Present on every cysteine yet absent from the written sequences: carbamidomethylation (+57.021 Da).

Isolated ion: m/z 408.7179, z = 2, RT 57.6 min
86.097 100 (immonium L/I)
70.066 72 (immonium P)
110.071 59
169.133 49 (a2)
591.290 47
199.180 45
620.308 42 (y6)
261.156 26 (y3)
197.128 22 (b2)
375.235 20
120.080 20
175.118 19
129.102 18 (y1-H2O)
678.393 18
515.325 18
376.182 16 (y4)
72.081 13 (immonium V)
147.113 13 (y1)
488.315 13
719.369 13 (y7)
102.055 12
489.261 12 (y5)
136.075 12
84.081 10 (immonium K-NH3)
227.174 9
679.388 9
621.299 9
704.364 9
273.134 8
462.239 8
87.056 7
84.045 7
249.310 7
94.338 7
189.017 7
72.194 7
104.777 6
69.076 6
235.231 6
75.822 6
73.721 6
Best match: PVMLDGGK [near certain, 99%]
Modified residues: none
Precursor error: +0.1 ppm
Matched intensity: 50%
Protein: Mucin-2 (Fcgbp, E9Q9C6)
Observed mass: 815.421 Da

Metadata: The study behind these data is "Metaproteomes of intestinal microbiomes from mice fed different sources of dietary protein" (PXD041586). Experimental condition: strain: C57BL/6J; material: feces; treatment: 20% casein protein diet. The digest was prepared with trypsin. The mass spectrometer used was Q Exactive HF, with HCD as the fragmentation method.